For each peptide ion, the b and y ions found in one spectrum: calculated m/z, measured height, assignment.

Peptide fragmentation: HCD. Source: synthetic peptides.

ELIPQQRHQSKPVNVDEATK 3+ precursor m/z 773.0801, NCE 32
147.113 4 y1,
243.134 45 b2,
248.160 4 y2,
319.198 3 y3,
356.218 4 b3,
448.240 8 y4,
486.753 3 y9 2+,
550.801 3 y10 2+,
563.267 3 y5,
565.807 2 b9 2+,
662.336 2 y6,
673.370 5 b11 2+,
776.378 6 y7,
804.926 2 y14 2+,
865.489 2 b7,
875.447 2 y8,
932.985 4 y16 2+,
935.500 4 b16 2+,
972.500 35 y9,
981.511 100 y17 2+,
1002.548 3 b8,
1035.540 2 b18 2+,
1038.053 6 y18 2+,
1100.595 2 y10,
1187.627 3 y11,
1345.734 2 b11

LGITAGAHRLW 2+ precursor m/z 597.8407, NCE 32
171.113 10 b2,
205.097 12 y1,
284.197 9 b3,
318.181 3 y2,
370.204 8 y6 2+,
385.245 6 b4,
405.722 23 y7 2+,
439.254 8 b9 2+,
456.246 35 y8 2+,
474.282 10 y3,
512.788 10 y9 2+,
513.303 4 b6,
541.299 13 y10 2+,
611.341 28 y4,
682.378 14 y5,
721.399 4 b8,
739.400 97 y6,
810.437 78 y7,
877.500 5 b9,
911.485 100 y8,
1024.569 7 y9,
1081.590 10 y10

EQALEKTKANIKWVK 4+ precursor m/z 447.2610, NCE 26
147.113 11 y1,
405.924 11 y10 3+,
432.261 11 y3,
448.938 18 y11 3+,
486.633 36 y12 3+,
510.312 100 y13 3+,
544.335 7 y9 2+,
608.382 4 y10 2+,
672.904 7 y11 2+

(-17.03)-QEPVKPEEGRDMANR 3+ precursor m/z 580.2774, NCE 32
175.119 3 y1,
241.082 2 b2,
338.135 9 b3,
410.198 13 y7 2+,
437.203 2 b4,
474.719 6 y8 2+,
491.239 3 y4,
539.241 2 y9 2+,
587.767 100 y10 2+,
606.266 2 y5,
624.796 1 b11 2+,
651.815 26 y11 2+,
701.349 10 y12 2+,
749.875 7 y13 2+

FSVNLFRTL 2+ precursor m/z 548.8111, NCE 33
132.102 4 y1,
233.150 3 y2,
235.108 27 b2,
389.251 13 y3,
448.219 3 b4,
536.319 51 y4,
649.403 36 y5,
763.446 100 y6,
862.515 47 y7,
864.473 2 b7,
949.547 36 y8

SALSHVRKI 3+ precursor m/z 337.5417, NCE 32
132.102 3 y1,
159.076 24 b2,
260.197 6 y2,
272.160 2 b3,
326.716 98 y5 2+,
370.232 100 y6 2+,
376.214 2 b7 2+,
416.298 28 y3,
426.774 24 y7 2+,
462.293 9 y8 2+,
515.366 96 y4,
652.425 45 y5,
739.457 82 y6,
852.541 2 y7

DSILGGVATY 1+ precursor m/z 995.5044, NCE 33
182.081 12 y1,
203.066 13 b2,
283.129 48 y2,
316.150 100 b3,
354.166 17 y3,
429.234 35 b4,
486.256 17 b5,
543.277 74 b6,
642.346 36 b7,
680.361 12 y7,
713.383 17 b8,
814.430 6 b9

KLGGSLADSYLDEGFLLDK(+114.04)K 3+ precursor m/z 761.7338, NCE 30
147.113 23 y1,
242.186 7 b2,
389.251 70 y2,
504.278 60 y3,
556.345 12 b6,
610.812 7 b12 2+,
617.362 99 y4,
627.382 33 b7,
646.348 7 y10 2+,
675.333 10 b13 2+,
703.844 9 b14 2+,
730.446 96 y5,
742.409 37 b8,
829.441 67 b9,
877.514 40 y6,
934.536 80 y7,
964.486 19 y16 2+,
992.505 100 b10,
1063.578 28 y8,
1105.589 32 b11,
1178.605 66 y9,
1220.616 26 b12,
1291.689 14 y10,
1406.680 22 b14

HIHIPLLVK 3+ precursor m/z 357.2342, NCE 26
147.113 30 y1,
194.608 17 b3 2+,
246.181 22 y2,
251.150 36 b2,
285.205 86 y5 2+,
299.677 11 b5 2+,
341.747 1 y6 2+,
356.219 16 b6 2+,
359.265 35 y3,
388.209 100 b3,
410.276 1 y7 2+,
412.761 4 b7 2+,
472.349 31 y4,
501.293 25 b4,
569.402 98 y5,
682.486 2 y6,
711.430 10 b6,
824.514 3 b7

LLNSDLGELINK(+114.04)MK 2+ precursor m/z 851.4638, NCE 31
147.113 15 y1,
227.175 38 b2,
278.153 15 y2,
341.218 19 b3,
520.291 17 y3,
543.277 26 b5,
634.334 52 y4,
656.361 5 b6,
681.358 8 y11 2+,
738.380 13 y12 2+,
747.418 38 y5,
842.425 19 b8,
860.502 39 y6,
955.509 6 b9,
989.545 23 y7,
1046.566 100 y8,
1159.650 36 y9,
1274.677 25 y10,
1361.709 31 y11,
1475.752 21 y12

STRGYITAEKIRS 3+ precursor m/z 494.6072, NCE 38
106.050 7 y1,
189.087 3 b2,
252.169 4 y4 2+,
262.151 13 y2,
283.140 6 b5 2+,
316.690 4 y5 2+,
339.682 1 b6 2+,
345.188 7 b3,
352.208 11 y6 2+,
375.235 42 y3,
390.206 11 b7 2+,
402.210 8 b4,
402.732 14 y7 2+,
425.725 2 b8 2+,
503.330 58 y4,
565.273 100 b5,
569.317 2 y10 2+,
632.373 65 y5,
647.367 2 y11 2+,
678.357 46 b6,
703.410 65 y6,
779.405 13 b7,
804.457 45 y7,
850.442 10 b8,
917.541 2 y8,
979.484 4 b9

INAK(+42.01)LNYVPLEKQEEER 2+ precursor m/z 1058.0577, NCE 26
175.119 4 y1,
228.134 4 b2,
299.171 4 b3,
304.162 5 y2,
433.204 3 y3,
469.277 21 b4,
562.247 3 y4,
582.361 8 b5,
690.305 5 y5,
696.404 5 b6,
767.381 2 y12 2+,
818.400 8 y6,
823.923 6 y13 2+,
859.467 11 b7,
908.976 10 y14 2+,
944.494 13 y15 2+,
947.443 4 y7,
958.536 12 b8,
1001.516 9 y16 2+,
1060.527 1 y8,
1157.580 100 y9,
1256.648 26 y10,
1419.711 12 y11,
1533.754 23 y12,
1646.838 13 y13

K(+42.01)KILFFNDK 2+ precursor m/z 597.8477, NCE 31
147.113 18 y1,
262.140 22 y2,
299.208 65 b2,
376.183 27 y3,
412.292 48 b3,
512.795 11 y8 2+,
523.251 39 y4,
525.376 15 b4,
670.320 48 y5,
672.444 14 b5,
783.404 62 y6,
819.513 10 b6,
896.488 100 y7,
933.556 5 b7,
1024.583 21 y8,
1048.583 9 b8